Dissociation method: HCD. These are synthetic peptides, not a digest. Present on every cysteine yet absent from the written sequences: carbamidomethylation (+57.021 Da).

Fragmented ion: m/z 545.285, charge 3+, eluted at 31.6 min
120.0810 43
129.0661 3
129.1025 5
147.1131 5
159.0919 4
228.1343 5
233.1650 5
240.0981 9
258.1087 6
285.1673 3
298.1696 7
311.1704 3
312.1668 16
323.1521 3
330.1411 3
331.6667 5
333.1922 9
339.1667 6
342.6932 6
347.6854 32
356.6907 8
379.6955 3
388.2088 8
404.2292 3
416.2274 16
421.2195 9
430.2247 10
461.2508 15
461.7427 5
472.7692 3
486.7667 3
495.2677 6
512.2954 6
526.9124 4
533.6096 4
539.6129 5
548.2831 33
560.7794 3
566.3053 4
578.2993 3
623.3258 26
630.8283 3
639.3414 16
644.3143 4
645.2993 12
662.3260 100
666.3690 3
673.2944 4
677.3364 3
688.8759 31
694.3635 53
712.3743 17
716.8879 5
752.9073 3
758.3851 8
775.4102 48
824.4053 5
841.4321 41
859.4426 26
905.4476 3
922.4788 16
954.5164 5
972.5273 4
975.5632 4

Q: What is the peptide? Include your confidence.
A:
* EQVRQAFINSGAWK | 99%

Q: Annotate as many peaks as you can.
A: imm. F (120.0810); GA internal (129.0661); y1-H2O (129.1025); y1 (147.1131); imm. W (159.0919); QV internal (228.1343); b2-H2O (240.0981); b2 (258.1087); RQ internal (285.1673); b5-H2O++ (312.1668); y6-NH3++ (323.1521); NSGA internal (330.1411); y6++ (331.6667); y2 (333.1922); b3-H2O (339.1667); b6-H2O++ (347.6854); b6++ (356.6907); y7-NH3++ (379.6955); y7++ (388.2088); y3 (404.2292); b7-H2O++ (421.2195); b7++ (430.2247); y4 (461.2508); y8++ (461.7427); b8++ (486.7667); b4-H2O (495.2677); QVRQ internal (512.2954); parent-NH3+++ (539.6129); y5 (548.2831); b10-H2O++ (578.2993); b5-H2O (623.3258); y11-NH3++ (630.8283); y11++ (639.3414); y6-H2O (644.3143); y6-NH3 (645.2993); y6 (662.3260); y12++ (688.8759); b6-H2O (694.3635); b6 (712.3743); y13++ (752.9073); y7-NH3 (758.3851); y7 (775.4102); b7-H2O (841.4321); b7 (859.4426); y8-NH3 (905.4476); y8 (922.4788); b8-H2O (954.5164); b8 (972.5273)